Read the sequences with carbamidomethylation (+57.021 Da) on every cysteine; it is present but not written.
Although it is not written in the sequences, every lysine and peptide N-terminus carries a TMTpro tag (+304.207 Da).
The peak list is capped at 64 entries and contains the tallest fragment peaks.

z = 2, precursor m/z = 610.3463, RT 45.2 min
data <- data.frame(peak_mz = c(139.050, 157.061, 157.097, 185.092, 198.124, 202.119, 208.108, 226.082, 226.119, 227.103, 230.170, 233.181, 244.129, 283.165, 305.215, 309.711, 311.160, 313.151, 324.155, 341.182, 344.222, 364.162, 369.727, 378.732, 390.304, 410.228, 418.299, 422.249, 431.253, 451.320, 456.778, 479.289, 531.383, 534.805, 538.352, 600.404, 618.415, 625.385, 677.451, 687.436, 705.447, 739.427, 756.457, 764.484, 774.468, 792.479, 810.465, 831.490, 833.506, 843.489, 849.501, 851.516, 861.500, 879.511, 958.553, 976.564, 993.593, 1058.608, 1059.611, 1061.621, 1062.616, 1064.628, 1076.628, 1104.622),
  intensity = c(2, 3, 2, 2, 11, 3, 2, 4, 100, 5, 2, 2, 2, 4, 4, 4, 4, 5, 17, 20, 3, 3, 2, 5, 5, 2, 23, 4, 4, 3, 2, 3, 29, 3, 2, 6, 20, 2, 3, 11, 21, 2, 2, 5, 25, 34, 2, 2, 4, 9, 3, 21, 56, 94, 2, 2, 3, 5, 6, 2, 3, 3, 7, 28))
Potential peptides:
1) LLSSSSPQP (very strong)
Mods: only the fixed ones | Molecular formula: C47[13C]7H91N11[15N]2O18 | Mass error: -0.0 ppm | Matched intensity: 81% | Protein match: Telomere length regulation protein TEL2 homolog (Telo2, Q9DC40) | Location: 832-840 | Neutral mass: 1218.678 Da
Fragment assignments: int. SP-CO (157.097), int. SP (185.092), y2-H2O (226.119), y2-NH3 (227.103), y2 (244.129), cleaved tag (305.215), int. SPQ (313.151), y3-NH3 (324.155), y3 (341.182), a1 (390.304), b1 (418.299), b2 (531.383), b3-H2O (600.404), b3 (618.415), a4 (677.451), b4-H2O (687.436), b4 (705.447), a5 (764.484), b5-H2O (774.468), b5 (792.479), a6 (851.516), b6-H2O (861.500), b6 (879.511), b7-H2O (958.553), b7 (976.564), a8 (1076.628), b8 (1104.622)

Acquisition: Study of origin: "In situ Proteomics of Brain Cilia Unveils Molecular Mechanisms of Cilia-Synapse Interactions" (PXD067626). Material from Mus musculus was analysed. The peptides result from digestion with trypsin. Fragmentation = HCD.